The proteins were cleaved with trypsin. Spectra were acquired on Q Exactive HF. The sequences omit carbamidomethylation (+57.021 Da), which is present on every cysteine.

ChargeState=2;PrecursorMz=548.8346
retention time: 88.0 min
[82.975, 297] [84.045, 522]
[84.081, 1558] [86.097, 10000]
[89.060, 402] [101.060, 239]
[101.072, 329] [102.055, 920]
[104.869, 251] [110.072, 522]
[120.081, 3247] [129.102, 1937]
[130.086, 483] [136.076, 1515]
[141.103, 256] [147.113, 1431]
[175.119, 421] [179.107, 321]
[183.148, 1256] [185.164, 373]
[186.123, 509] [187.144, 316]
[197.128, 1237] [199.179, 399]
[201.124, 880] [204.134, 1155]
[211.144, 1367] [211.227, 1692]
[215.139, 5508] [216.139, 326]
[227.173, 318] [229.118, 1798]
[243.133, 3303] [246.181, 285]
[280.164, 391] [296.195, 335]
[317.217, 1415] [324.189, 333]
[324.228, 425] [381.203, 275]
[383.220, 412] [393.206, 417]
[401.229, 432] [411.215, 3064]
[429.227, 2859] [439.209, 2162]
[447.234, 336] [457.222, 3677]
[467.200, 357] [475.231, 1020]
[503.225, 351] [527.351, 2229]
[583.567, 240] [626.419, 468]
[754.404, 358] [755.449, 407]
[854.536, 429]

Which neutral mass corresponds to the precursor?
1095.655 Da. Working: subtract the proton mass 1.00728 from the m/z, then multiply by 2.

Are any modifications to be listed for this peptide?
No modifications to list.

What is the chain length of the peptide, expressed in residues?
A total of 10 residues.

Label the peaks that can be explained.
86.10 immonium L/I, 215.14 a2+, 243.13 b2+, 527.35 y5+, 129.10 y1-H2O+, 229.12 internal VE, 84.08 immonium K-NH3, 147.11 y1+, 317.22 y3+, 211.14 internal PI, 183.15 internal PI-CO, 197.13 internal VP, 204.13 y2+, 102.06 a1+, 201.12 internal VE-CO, 84.05 immonium E-H2O, 186.12 y2-H2O+, 130.09 y1-NH3+, 626.42 y6+, 854.54 y8+, 324.23 internal PII, 755.45 y7+, 199.18 internal II-CO, 324.19 b3-H2O+, 216.14 a2+ isotope, 227.17 internal II

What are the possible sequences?
ELVEVPIIGK
Confidence: near certain, 99%
Alternative assignments: n/a

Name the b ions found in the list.
b2.